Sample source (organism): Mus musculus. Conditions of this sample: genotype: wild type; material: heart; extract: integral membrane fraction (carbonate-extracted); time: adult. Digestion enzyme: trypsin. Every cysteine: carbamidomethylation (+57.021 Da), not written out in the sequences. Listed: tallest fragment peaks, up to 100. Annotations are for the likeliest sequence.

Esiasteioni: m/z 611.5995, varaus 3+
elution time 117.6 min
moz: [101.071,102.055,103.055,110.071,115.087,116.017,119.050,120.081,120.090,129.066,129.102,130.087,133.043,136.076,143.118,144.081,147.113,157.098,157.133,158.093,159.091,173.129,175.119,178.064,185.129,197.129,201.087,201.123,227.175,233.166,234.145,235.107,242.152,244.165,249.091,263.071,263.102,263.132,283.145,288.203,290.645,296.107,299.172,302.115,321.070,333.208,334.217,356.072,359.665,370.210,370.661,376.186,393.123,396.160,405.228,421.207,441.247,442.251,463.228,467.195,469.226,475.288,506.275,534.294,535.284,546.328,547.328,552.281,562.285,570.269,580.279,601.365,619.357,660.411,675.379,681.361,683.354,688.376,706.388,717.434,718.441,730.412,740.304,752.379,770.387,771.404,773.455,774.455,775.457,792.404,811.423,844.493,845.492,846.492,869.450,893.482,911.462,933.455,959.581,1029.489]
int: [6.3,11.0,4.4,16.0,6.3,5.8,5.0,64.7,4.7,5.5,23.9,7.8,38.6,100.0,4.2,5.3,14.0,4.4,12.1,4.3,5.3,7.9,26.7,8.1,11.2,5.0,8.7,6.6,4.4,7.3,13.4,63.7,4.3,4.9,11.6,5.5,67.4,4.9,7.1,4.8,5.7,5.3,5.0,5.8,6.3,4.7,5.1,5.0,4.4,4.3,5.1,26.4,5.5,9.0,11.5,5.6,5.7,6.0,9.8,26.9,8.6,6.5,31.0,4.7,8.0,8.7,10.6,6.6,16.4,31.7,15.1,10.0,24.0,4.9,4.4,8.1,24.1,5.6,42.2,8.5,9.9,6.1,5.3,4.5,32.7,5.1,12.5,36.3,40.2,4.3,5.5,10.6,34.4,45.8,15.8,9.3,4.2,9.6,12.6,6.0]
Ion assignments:
120.08,Imm-F
133.04,Imm-C(cam)
136.08,Imm-Y
158.09,y1-NH3
175.12,y1
249.09,b2
396.16,b3
467.20,b4
469.23,y3
506.28,y4-CH4SO
552.28,a5
570.27,y4
580.28,b5
619.36,y5-CH4SO
683.35,y5
706.39,y6-CH4SO
740.30,b6
752.38,y6-H2O
770.39,y6
869.45,y7-CH4SO
933.46,y7
1029.49,y8-CH4SO
Proposed sequence: M[+15.9949]TFALCCYSLTFM[+15.9949]R
Match probability: 0.99
Molecular formula: C79H121N19O23S4; Calculated monoisotopic mass: 1831.7766 Da; Mass error: +0.1 ppm; Matched intensity: 39%; Source protein: Mitochondrial pyruvate carrier 1 (Mpc1, P63030); Location: 55-68; Species: Mus musculus
Another precursor seems to contribute: DFLAGGIAAAVSK/2 at m/z 610.34, with y1 147.11, y2 234.15, b2 263.10, b3 376.19, y5 475.29, y6 546.33, y9 773.46, y10 844.49